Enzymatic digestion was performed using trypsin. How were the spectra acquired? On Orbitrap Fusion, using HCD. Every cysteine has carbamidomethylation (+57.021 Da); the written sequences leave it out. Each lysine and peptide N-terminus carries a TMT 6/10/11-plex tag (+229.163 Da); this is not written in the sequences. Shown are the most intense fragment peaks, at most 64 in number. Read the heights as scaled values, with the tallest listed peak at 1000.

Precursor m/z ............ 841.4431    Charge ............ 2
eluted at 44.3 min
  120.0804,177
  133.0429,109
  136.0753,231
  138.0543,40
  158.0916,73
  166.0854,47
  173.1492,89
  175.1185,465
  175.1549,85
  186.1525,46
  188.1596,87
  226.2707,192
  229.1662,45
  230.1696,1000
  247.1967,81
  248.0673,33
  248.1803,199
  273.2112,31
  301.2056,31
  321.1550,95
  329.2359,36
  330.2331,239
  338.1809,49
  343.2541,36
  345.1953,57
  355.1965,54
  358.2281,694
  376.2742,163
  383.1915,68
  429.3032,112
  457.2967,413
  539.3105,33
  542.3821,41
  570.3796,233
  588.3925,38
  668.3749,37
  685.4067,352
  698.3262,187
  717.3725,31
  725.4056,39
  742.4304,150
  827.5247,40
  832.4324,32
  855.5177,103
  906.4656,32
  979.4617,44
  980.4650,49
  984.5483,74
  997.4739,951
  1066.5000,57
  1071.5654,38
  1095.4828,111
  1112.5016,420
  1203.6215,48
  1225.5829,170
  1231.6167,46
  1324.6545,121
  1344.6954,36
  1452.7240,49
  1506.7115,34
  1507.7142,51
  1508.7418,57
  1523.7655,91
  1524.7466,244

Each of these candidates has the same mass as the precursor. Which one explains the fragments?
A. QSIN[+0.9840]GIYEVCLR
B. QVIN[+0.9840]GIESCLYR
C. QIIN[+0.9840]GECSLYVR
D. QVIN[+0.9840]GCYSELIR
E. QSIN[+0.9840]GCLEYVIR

Choice B (QVIN[+0.9840]GIESCLYR).

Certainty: 99%
Peak identities:
mz,ion
133.0429,imm. C(cam)
136.0753,imm. Y
158.0916,y1-NH3
175.1185,y1
230.1696,whole tag
248.0673,internal SC
321.1550,y2-NH3
330.2331,a1
338.1809,y2
358.2281,b1
429.3032,a2
457.2967,b2
542.3821,a3
570.3796,b3
668.3749,b4-NH3
685.4067,b4
698.3262,y5
725.4056,b5-NH3
742.4304,b5
832.4324,prec-H2O^2
855.5177,b6
979.4617,y8-H2O
980.4650,y8-H2O iso1
984.5483,b7
997.4739,y8
1095.4828,y9-NH3
1112.5016,y9
1203.6215,a9
1225.5829,y10
1231.6167,b9
1324.6545,y11
1344.6954,b10